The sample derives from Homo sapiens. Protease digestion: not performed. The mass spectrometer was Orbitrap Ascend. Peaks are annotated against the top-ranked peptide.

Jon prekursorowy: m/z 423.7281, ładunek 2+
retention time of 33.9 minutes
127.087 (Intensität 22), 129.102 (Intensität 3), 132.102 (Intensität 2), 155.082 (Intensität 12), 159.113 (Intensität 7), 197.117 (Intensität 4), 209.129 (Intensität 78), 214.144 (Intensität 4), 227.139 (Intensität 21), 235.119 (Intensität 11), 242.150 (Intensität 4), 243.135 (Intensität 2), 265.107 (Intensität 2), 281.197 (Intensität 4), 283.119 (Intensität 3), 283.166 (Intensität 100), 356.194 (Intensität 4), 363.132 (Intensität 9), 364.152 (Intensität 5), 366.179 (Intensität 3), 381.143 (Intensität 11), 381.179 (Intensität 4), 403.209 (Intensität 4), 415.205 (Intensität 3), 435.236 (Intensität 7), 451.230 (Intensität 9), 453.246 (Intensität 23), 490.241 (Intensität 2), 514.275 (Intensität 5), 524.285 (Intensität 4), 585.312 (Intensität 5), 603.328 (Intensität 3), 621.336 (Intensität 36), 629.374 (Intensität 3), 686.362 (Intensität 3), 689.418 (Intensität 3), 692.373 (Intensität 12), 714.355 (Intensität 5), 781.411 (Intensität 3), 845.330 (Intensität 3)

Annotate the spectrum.
127.087  a2
132.102  y1
155.082  b2
356.194  y3
403.209  int PAPH
435.236  y4-H2O
453.246  y4
490.241  int PAPHS
524.285  y5
603.328  y6-H2O
621.336  y6
692.373  y7

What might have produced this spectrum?
GPAPAPHSL (prob. 99%)

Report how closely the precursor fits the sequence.
The theoretical value, m/z 423.7271, yields a relative error of +2.5 ppm.

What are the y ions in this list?
y1, y3, y4, y5, y6 and y7.